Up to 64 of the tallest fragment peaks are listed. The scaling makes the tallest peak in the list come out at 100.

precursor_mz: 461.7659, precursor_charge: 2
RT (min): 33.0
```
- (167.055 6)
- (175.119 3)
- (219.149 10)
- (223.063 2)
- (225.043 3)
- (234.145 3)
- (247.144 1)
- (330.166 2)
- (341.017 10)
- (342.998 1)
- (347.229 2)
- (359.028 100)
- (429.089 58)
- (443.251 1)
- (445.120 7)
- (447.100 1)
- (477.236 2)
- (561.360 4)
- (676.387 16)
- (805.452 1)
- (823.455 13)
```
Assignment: VFDK[+86.0368]LSK
Reliability: 90%
Theoretical neutral mass: 921.5171 Da
Mass error: +0.1 ppm
Share of listed intensity explained: 21%
Backbone bonds with an ion: 5 of 6
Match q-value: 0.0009
Precursor neutral mass: 921.517 Da
Peak assignments:
m/z 234.145: y2
m/z 347.229: y3
m/z 561.360: y4
m/z 676.387: y5
m/z 823.455: y6
m/z 247.144: b2
m/z 805.452: y6-H2O
m/z 219.149: a2
m/z 443.251: internal DK[+86.0368]L
m/z 477.236: internal FDK[+86.0368]

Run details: Recorded for this sample: organism: Botrytis cinerea; strain: B05.10; material: mycelium; genotype: wild type; medium: YEPD; extract: anti-lactyllysine enriched tryptic peptides. The protease used was trypsin. Mass spectrometer: Q Exactive HF. Fragmentation method: HCD.